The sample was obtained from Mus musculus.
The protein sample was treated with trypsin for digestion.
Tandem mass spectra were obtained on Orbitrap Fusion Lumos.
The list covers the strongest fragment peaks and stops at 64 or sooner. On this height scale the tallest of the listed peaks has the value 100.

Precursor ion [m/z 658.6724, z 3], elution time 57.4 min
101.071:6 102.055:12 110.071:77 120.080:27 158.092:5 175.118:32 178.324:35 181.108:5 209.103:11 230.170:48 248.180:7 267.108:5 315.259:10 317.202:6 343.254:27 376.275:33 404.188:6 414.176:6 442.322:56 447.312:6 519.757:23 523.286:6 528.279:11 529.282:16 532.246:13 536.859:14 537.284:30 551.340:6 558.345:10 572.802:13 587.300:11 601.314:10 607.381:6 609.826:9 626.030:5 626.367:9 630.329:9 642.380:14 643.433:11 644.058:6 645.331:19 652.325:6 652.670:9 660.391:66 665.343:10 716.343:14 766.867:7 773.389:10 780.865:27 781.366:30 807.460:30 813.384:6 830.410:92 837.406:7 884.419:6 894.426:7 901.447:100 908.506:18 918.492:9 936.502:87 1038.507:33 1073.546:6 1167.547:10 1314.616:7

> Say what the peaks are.
101.071 = immonium Q, 102.055 = immonium E, 110.071 = immonium H, 120.080 = immonium F, 158.092 = y_1-17, 175.118 = y_1, 181.108 = int HA-28, 209.103 = int HA, 230.170 = intact tag, 267.108 = int EH, 315.259 = a_1, 343.254 = b_1, 404.188 = y_3, 414.176 = int FEH, 442.322 = b_2, 519.757 = y_9^2+, 528.279 = b_6-18^2+, 532.246 = y_4, 537.284 = b_6^2+, 572.802 = b_7^2+, 601.314 = b_8^2+, 642.380 = b_3-18, 645.331 = y_5, 652.670 = precursor-18^3+, 660.391 = b_3, 665.343 = b_9^2+, 773.389 = y_6, 807.460 = b_4, 813.384 = y_7-17, 830.410 = y_7, 884.419 = y_8-17, 901.447 = y_8, 908.506 = a_5, 918.492 = b_5-18, 936.502 = b_5, 1038.507 = y_9, 1167.547 = y_10, 1314.616 = y_11

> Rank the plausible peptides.
1) [TMT6plex]-LVW[Dioxidation]FEHAGQIQNDR (highly likely, 90%)

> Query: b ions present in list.
b1, b2, b3, b4, b5, b6, b7, b8 and b9.